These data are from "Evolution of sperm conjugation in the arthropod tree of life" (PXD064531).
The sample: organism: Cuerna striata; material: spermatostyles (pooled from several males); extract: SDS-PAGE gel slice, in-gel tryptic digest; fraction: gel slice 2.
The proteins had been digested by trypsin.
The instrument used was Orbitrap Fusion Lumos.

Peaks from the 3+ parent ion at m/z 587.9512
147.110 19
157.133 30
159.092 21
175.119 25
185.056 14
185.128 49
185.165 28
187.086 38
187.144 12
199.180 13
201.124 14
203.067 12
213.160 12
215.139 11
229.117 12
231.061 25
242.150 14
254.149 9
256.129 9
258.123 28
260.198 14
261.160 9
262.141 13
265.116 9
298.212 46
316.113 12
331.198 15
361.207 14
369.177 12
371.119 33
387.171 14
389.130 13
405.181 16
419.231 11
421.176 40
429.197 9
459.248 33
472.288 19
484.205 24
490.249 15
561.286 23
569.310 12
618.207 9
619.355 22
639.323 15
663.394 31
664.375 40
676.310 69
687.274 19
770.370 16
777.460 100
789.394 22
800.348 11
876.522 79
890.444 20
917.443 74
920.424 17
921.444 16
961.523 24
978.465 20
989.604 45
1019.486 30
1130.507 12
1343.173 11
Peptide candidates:
#1 DDASIIQETIDAEVDK: 99%
Precursor mass error: +0.1 ppm
Share of listed intensity explained: 23%
Cleavages seen: 10 of 15
Protein: MICOS complex subunit MIC60 (g.36590, A0A1B6F2J6)
Residues: 392-407
Ion assignments: 262.141 = y2, 361.207 = y3, 490.249 = y4, 561.286 = y5, 676.310 = y6, 789.394 = y7, 890.444 = y8, 1019.486 = y9, 231.061 = b2, 389.130 = b4, 1130.507 = y10-NH3, 371.119 = b4-H2O, 484.205 = b5-H2O, 203.067 = a2, 316.113 = internal DAE, 429.197 = internal IDAE